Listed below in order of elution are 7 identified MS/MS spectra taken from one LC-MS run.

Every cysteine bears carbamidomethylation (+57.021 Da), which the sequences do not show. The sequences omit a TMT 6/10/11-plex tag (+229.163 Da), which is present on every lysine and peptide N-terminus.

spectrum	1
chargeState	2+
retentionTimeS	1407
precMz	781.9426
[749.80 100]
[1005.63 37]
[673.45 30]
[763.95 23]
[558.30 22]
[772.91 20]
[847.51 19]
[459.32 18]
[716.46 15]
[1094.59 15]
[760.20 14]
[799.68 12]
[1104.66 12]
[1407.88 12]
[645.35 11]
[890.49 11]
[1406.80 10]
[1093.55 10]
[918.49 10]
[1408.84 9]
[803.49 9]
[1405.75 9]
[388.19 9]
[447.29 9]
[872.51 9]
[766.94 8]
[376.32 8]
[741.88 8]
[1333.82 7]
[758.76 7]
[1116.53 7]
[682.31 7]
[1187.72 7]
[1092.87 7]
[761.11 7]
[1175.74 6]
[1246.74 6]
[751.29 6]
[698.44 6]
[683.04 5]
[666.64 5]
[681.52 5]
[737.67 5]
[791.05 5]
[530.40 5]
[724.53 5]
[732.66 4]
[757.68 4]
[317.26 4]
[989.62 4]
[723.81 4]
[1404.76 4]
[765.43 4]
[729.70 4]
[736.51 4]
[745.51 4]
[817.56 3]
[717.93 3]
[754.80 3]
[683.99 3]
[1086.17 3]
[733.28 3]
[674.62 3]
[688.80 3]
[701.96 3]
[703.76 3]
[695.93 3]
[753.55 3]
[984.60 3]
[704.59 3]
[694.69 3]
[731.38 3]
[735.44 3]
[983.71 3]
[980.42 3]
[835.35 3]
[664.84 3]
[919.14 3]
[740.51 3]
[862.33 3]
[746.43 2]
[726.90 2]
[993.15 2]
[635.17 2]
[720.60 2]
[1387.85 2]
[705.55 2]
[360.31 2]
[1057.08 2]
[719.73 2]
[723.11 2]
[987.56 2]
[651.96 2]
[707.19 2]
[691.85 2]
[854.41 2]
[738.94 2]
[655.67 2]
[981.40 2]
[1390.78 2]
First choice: SAAVSASSPEAK, probability 0.99
Chemical formula: C61[13C]8H117N15[15N]2O23 | Share of listed intensity explained: 40%
Peak identities: y1 = 376.32, y2 = 447.29, y4 = 673.45, y6 = 847.51, y7 = 918.49, y8 = 1005.63, y9 = 1104.66, y10 = 1175.74, y11 = 1246.74, b1 = 317.26, b2 = 388.19, b3 = 459.32, b4 = 558.30, b5 = 645.35, b6 = 716.46, b7 = 803.49, b8 = 890.49, b10 = 1116.53, b11 = 1187.72, b6-H2O = 698.44, b8-H2O = 872.51, a2 = 360.31, a4 = 530.40, parent-H2O(2+) = 772.91, y4 iso1 = 674.62

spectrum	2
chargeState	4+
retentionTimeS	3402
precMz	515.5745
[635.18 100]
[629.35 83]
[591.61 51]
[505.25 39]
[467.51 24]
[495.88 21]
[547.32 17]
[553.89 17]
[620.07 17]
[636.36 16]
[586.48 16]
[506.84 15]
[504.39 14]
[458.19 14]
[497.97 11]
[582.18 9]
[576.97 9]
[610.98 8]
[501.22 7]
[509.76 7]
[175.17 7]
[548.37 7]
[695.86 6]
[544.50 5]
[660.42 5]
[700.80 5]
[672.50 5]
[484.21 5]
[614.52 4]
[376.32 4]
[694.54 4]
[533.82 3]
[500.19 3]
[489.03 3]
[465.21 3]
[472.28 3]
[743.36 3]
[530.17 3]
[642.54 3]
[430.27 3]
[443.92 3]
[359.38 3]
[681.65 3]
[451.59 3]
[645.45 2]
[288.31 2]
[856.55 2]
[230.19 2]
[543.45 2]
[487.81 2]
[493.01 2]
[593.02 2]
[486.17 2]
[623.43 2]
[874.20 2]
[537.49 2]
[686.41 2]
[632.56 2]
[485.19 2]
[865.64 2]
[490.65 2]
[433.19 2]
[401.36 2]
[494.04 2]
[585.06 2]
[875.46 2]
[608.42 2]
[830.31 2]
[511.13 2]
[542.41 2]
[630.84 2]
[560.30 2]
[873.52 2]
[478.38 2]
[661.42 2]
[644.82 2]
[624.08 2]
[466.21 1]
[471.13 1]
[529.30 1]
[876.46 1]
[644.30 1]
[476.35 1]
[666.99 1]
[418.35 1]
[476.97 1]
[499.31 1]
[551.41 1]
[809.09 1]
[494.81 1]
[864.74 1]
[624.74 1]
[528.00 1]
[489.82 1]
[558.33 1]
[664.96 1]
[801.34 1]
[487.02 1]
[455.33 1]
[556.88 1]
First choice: STELLIRKLPFQR, probability 0.95
Chemical formula: C89[13C]8H165N23[15N]2O23 | Share of listed intensity explained: 28%
Peak identities: y1 = 175.17, b6(2+) = 443.92, b11(3+) = 586.48, b12(3+) = 629.35, y9(3+) or b8(3+) = 467.51, y10(3+) or b9(3+) = 505.25, y4 or b3 = 547.32

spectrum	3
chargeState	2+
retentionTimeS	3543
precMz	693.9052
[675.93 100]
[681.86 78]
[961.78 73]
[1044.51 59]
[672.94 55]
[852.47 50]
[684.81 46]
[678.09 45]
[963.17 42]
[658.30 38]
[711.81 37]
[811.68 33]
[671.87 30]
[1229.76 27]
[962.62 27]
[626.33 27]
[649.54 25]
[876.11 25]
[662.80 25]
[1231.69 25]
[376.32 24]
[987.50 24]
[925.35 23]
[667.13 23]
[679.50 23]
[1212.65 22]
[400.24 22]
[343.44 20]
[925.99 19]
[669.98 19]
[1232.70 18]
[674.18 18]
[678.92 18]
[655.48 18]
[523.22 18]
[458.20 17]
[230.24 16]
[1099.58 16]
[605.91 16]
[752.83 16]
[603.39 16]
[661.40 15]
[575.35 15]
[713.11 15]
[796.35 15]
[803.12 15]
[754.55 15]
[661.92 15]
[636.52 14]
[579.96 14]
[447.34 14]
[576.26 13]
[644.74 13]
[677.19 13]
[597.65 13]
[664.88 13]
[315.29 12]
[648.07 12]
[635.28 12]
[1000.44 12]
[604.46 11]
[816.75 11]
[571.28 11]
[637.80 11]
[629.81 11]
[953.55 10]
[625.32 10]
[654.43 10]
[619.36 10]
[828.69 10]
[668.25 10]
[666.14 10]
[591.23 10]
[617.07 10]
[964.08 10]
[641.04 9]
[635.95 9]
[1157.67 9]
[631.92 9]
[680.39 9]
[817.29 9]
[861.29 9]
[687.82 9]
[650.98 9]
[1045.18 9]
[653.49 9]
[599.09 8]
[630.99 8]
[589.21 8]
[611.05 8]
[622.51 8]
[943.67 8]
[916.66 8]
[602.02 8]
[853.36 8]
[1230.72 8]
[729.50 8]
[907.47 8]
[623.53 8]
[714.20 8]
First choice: LGPGGGAGFGVLR, probability 0.90
Chemical formula: C60[13C]4H104N17[15N]O16 | Share of listed intensity explained: 14%
Peak identities: y5 = 591.23, y11 = 987.50, y12 = 1044.51, b1 = 343.44, b2 = 400.24, b8 = 796.35, b9 = 943.67, b10 = 1000.44, b11 = 1099.58, b12 = 1212.65, a1 = 315.29, parent-H2O(2+) = 684.81

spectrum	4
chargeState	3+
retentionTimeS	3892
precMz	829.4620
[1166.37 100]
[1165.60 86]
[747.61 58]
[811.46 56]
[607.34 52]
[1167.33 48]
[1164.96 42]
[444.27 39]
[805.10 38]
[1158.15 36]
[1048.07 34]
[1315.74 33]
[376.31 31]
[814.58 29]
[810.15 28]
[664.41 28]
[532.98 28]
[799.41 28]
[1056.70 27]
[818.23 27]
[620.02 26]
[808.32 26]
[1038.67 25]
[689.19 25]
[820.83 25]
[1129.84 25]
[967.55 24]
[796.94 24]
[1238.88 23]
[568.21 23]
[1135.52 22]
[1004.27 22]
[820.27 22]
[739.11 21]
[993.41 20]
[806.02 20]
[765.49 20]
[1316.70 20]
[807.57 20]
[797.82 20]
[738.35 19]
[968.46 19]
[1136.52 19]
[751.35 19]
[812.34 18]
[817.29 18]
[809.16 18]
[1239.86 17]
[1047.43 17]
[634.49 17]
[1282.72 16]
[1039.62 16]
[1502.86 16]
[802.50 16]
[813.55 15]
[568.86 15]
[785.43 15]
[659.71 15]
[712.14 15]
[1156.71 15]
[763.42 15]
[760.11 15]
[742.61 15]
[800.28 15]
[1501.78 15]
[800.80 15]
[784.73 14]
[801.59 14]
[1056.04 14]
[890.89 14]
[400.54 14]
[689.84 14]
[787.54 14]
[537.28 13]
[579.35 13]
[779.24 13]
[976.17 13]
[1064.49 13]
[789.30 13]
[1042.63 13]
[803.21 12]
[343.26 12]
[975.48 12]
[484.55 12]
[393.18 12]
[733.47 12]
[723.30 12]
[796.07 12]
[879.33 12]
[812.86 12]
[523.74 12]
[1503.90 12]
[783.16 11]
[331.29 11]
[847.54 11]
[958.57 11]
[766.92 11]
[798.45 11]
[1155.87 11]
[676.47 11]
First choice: YSGPEDDAAISLAFSKK, probability 0.99
Chemical formula: C104[13C]12H183N22[15N]3O34 | Share of listed intensity explained: 25%
Peak identities: y1 = 376.31, y2 = 733.47, y4 = 967.55, y5 = 1038.67, y7 = 1238.88, y8(2+) = 676.47, y9(2+) = 712.14, y10(2+) = 747.61, y11(2+) = 805.10, y15(2+) = 1004.27, y16(2+) = 1048.07, b1 = 393.18, b3 = 537.28, b4 = 634.49, b5 = 763.42, b7 = 993.41, b8 = 1064.49, b8(2+) = 532.98, b9 = 1135.52, b9(2+) = 568.21, b16(2+) = 1056.04, b7-H2O or y14(2+) = 975.48, y5 iso1 = 1039.62, b9 iso1 = 1136.52, y7 iso1 = 1239.86

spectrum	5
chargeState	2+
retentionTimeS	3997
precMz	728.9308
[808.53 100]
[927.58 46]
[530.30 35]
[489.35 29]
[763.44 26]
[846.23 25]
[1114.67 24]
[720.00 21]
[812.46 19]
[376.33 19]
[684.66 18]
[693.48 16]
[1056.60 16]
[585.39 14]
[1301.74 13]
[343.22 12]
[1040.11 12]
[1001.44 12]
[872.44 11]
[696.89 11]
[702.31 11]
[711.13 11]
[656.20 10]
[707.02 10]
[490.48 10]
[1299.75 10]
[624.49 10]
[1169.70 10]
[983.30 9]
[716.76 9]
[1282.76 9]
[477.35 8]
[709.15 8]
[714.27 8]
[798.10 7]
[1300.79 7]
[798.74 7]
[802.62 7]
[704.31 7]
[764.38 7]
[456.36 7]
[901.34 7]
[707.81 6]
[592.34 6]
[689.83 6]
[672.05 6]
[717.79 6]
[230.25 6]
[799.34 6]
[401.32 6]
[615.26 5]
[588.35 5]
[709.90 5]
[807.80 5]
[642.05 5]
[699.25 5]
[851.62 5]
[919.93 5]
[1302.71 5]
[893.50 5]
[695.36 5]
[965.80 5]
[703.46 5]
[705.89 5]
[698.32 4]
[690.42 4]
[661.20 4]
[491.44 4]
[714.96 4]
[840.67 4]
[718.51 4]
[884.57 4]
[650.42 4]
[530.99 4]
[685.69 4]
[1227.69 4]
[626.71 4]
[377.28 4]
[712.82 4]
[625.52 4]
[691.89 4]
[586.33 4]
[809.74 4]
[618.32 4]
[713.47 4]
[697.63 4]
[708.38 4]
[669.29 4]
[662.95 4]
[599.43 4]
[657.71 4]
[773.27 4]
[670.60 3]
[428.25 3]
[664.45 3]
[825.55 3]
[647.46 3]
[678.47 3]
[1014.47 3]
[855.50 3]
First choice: LIEVQDELIR, probability 0.99
Chemical formula: C62[13C]4H114N15[15N]O20 | Share of listed intensity explained: 27%
Peak identities: y3 = 401.32, y4 = 530.30, y7 = 872.44, y8 = 1001.44, y9 = 1114.67, b1 = 343.22, b2 = 456.36, b3 = 585.39, b5 = 812.46, b6 = 927.58, b7 = 1056.60, b8 = 1169.70, b9 = 1282.76, y7-NH3 = 855.50, parent-H2O(2+) = 720.00, b3 iso1 = 586.33

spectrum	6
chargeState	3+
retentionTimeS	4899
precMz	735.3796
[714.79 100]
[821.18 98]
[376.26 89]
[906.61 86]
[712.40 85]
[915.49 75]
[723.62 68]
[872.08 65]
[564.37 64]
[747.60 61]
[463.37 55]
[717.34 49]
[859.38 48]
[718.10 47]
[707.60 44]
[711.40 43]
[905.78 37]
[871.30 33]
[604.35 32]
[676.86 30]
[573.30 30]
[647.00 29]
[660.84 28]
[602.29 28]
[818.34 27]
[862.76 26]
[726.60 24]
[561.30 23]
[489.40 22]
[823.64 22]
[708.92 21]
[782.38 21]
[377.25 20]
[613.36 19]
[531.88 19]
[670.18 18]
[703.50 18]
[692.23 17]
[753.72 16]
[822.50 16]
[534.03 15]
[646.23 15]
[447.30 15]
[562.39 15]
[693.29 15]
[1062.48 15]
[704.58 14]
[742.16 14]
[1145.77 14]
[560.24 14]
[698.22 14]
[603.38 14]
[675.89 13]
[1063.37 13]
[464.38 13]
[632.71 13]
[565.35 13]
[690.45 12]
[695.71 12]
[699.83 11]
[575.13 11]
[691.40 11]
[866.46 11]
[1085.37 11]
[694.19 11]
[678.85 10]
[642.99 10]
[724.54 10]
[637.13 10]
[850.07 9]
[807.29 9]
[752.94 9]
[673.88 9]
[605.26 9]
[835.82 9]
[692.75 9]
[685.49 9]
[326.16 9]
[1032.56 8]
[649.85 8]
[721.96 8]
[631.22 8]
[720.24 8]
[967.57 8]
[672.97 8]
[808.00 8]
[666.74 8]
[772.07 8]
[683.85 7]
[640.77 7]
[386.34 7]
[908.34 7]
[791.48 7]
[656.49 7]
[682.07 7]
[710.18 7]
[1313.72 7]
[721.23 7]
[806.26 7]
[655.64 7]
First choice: LAFPCPFCEAAFTSK, probability 0.99
Chemical formula: C96[13C]8H156N20[15N]2O26S2 | Share of listed intensity explained: 31%
Peak identities: y1 = 376.26, y2 = 463.37, y3 = 564.37, y4 = 711.40, y5 = 782.38, y12(2+) = 822.50, b3 = 561.30, b5 = 818.34, b6 = 915.49, b7 = 1062.48, b7(2+) = 531.88, b11(2+) = 747.60, b12(2+) = 821.18, b13(2+) = 871.30, a2 = 386.34, y1 iso1 = 377.25, y2 iso1 = 464.38, y3 iso1 = 565.35

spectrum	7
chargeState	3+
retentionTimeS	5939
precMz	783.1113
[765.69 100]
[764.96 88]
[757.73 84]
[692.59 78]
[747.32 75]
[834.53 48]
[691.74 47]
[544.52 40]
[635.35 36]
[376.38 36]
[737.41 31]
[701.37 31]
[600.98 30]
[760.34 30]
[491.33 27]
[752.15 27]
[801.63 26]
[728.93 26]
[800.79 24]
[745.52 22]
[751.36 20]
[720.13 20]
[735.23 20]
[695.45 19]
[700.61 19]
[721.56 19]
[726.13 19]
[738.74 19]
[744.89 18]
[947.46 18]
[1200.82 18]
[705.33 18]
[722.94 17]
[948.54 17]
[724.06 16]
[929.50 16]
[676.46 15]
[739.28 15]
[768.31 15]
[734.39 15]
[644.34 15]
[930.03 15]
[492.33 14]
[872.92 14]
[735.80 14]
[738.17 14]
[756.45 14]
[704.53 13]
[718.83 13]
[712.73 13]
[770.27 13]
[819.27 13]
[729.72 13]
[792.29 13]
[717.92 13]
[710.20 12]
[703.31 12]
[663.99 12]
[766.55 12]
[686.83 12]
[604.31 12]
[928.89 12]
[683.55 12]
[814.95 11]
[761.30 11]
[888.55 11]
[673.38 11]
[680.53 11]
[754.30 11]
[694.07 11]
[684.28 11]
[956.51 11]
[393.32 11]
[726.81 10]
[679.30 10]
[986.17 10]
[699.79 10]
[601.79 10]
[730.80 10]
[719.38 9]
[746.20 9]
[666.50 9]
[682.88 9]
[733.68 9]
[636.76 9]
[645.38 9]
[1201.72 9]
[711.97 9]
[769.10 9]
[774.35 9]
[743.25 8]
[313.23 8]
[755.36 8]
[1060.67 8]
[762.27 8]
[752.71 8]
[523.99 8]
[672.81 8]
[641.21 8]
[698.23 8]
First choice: VDTMIVQAISLLDDLDK, probability 0.90
Chemical formula: C98[13C]8H181N21[15N]2O33S | Share of listed intensity explained: 23%
Peak identities: y1 = 376.38, y2 = 491.33, y3 = 604.31, y4 = 719.38, y5 = 834.53, y6 = 947.46, y7 = 1060.67, y10(2+) = 666.50, b4 = 676.46, b6 = 888.55, b8(2+) = 544.52, b9 = 1200.82, b9(2+) = 600.98, b11(2+) = 701.37, b12(2+) = 757.73, b10-H2O(2+) = 635.35, b9 iso1 = 1201.72

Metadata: The material is from Mus musculus. The study asks which proteins associate with MIR (a SINE transposable element family) in mouse embryonic stem cells. Cell lines expressing biotinylated dCas9 with MIR-targeting sgRNAs were used for CAPTURE2.0 biotin pull-down, and the captured proteins were quantified by TMT-labelled mass spectrometry, with the conditions multiplexed in one run. Sample conditions: strain: embryonic stem cells; material: cells; extract: CAPTURE2.0 biotin pull-down (biotinylated dCas9 with MIR-targeting sgRNAs). Digest: trypsin. The measurements used Orbitrap Eclipse as the mass spectrometer and CID for fragmentation. Fragment masses are of low resolution, good to about 0.5 m/z.